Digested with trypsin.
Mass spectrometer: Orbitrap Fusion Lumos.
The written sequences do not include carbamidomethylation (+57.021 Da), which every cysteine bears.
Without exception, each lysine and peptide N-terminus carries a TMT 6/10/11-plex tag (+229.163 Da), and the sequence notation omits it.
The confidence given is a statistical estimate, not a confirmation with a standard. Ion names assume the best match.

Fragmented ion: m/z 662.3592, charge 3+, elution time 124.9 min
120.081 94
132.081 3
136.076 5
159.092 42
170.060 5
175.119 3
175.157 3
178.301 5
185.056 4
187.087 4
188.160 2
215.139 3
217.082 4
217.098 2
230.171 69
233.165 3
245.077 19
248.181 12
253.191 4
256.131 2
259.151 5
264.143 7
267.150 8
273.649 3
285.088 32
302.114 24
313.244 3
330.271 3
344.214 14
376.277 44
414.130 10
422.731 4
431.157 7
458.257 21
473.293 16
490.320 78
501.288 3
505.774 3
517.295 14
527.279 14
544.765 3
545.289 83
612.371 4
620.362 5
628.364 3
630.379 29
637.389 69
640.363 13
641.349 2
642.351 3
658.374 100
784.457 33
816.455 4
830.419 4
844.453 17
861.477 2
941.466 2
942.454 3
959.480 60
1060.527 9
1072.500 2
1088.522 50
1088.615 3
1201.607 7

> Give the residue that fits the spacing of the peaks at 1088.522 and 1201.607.
The gap amounts to 113.085; the matching residue is leucine or isoleucine (L/I) at residue mass 113.084.

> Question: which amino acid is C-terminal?
That is lysine (K).

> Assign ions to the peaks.
376.277 y1 +K, 490.320 y2 +N, 637.389 y3 +F, 784.457 y4 +F, 344.214 b1 +N, 458.257 b2 +N, 545.289 b3 +S, 658.374 b4 +I, 844.453 b5 +W, 959.480 b6 +D, 1088.522 b7 +E, 1201.607 b8 +L, 473.293 y2-NH3, 620.362 y3-NH3, 527.279 b3-H2O, 640.363 b4-H2O, 641.349 b4-NH3, 941.466 b6-H2O, 942.454 b6-NH3, 517.295 a3, 630.379 a4, 816.455 a5, 1060.527 a7, 217.082 int(DE-CO), 245.077 int(DE), 302.114 int(WD), 431.157 int(WDE), 120.081 imm. F, 159.092 imm. W, 230.171 cleaved tag

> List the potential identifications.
{"NNSIWDELFFNK": "almost certain, 99%"}

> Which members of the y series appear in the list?
y1, y2, y3 and y4.

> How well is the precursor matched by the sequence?
Theoretical m/z 662.3559; mass error +4.9 ppm.

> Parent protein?
Long-chain-fatty-acid--CoA ligase 6 (Acsl6, Q91WC3), residues 408 to 419.